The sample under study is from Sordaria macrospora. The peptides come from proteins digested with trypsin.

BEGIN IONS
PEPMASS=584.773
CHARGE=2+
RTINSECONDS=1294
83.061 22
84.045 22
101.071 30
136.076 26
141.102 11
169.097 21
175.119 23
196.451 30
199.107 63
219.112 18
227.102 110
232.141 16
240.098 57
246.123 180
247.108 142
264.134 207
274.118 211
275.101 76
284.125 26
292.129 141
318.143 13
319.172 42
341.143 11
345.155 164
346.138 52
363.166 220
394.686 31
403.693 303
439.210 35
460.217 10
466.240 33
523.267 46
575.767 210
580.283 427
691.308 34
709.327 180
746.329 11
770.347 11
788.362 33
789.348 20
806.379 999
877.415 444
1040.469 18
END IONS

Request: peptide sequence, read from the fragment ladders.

Precursor m/z 584.773 at 2+ works out to 1167.531 Da neutral mass.

y series, read from the C-terminus, beginning at water plus a proton (19.018):
y1 175.119: +156.101 = R
y2 232.141: +57.022 = G
y3 319.172: +87.031 = S
y4 466.240: +147.068 = F
y5 523.267: +57.027 = G
y6 580.283: +57.016 = G
y7 709.327: +129.044 = E
y8 806.379: +97.052 = P
y9 877.415: +71.036 = A
y10 1040.469: +163.054 = Y
The whole peptide (MH+) lies 128.07 above the last y ion, matching Q

Stepping through the b ions from the N-terminus, beginning from a proton (1.007):
b2 292.129: +291.122 = a gap that may be Q + Y (this step gives no order)
b3 363.166: +71.037 = A
b4 460.217: +97.051 = P

Peptide matched to the spectrum: QYAPEGGFSGR, computed mass 1167.531 Da.

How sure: very high
Assigned peaks:
m/z 84.045: Imm-E-H2O
m/z 101.071: a1
m/z 136.076: Imm-Y
m/z 141.102: int AP-CO
m/z 169.097: int AP
m/z 175.119: y1
m/z 199.107: int PE-CO
m/z 227.102: int PE
m/z 232.141: y2
m/z 264.134: a2
m/z 274.118: b2-H2O
m/z 275.101: b2-NH3
m/z 284.125: int PEG
m/z 292.129: b2
m/z 319.172: y3
m/z 341.143: int PEGG
m/z 345.155: b3-H2O
m/z 346.138: b3-NH3
m/z 363.166: b3
m/z 394.686: y8-H2O++
m/z 403.693: y8++
m/z 439.210: y9++
m/z 460.217: b4
m/z 466.240: y4
m/z 523.267: y5
m/z 575.767: precursor-H2O++
m/z 580.283: y6
m/z 709.327: y7
m/z 788.362: y8-H2O
m/z 789.348: y8-NH3
m/z 806.379: y8
m/z 877.415: y9
m/z 1040.469: y10